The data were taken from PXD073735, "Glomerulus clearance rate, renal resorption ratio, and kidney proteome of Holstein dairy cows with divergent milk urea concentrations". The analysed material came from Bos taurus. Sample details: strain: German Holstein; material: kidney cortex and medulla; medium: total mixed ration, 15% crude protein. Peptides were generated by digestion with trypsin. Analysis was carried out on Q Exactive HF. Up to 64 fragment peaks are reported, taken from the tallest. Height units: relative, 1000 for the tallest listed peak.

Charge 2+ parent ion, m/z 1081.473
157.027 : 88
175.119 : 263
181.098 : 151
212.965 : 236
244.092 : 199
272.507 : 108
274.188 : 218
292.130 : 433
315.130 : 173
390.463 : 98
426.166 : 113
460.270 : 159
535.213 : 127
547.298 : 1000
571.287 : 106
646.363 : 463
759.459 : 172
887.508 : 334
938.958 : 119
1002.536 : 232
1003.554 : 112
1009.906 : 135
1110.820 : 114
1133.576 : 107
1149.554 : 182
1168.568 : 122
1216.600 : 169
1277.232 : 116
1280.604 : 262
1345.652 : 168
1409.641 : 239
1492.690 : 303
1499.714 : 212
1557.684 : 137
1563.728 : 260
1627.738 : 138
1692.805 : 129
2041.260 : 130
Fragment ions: 175.119 (y1), 274.188 (y2), 460.270 (y3), 547.298 (y4), 646.363 (y5), 759.459 (y6), 887.508 (y7), 1002.536 (y8), 1133.576 (y9), 1280.604 (y10), 1409.641 (y11), 1627.738 (y13), 292.130 (b2), 535.213 (b4), 1345.652 (y11-64), 1492.690 (y12-64), 1563.728 (y13-64), 244.092 (int NE), 315.130 (int NEA)
Top candidate: YQNEAM[Oxidation]EM[Oxidation]MDQIVSWVR [0.80]; alternatively YQNEAM[Oxidation]EMM[Oxidation]DQIVSWVR [0.20]
The site of the modification is ambiguous.
From protein: N-acylglucosamine 2-epimerase (RENBP, Q2KIS1); Species: Bos taurus; Observed mass: 2160.931 Da